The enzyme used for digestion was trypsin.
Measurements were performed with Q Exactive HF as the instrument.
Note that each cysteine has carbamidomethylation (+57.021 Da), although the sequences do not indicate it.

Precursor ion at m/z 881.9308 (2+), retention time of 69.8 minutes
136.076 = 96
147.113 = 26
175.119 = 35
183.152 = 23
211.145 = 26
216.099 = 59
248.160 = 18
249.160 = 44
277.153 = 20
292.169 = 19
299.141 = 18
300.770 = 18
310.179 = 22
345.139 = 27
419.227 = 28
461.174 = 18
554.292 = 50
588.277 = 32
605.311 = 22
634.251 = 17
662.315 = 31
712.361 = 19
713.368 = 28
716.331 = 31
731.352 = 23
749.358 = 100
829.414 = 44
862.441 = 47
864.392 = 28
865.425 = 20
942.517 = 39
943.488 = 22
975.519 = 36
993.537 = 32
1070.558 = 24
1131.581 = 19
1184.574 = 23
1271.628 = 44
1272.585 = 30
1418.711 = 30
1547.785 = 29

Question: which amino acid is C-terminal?
R, arginine.

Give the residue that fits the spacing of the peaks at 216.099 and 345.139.
The spacing comes out at 129.040. That corresponds to glutamate (E), residue mass 129.043.

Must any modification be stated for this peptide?
The answer is no.

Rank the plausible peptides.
{"SQEFSNQLLQSYYR": "fairly confident, 90%"}

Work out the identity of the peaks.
[(175.119, "y1"), (588.277, "y4"), (716.331, "y5"), (829.414, "y6"), (942.517, "y7"), (1070.558, "y8"), (1271.628, "y10"), (1418.711, "y11"), (216.099, "b2"), (345.139, "b3"), (136.076, "imm. Y")]

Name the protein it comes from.
DNA polymerase III PolC-type (polC, Q04MH6, Streptococcus pneumoniae), residues 82 to 95.

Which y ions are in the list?
y1, y4, y5, y6, y7, y8, y10 and y11.

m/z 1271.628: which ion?
The peak at m/z 1271.628 belongs to y10, i.e. the last 10 residues (SNQLLQSYYR), charge 1+.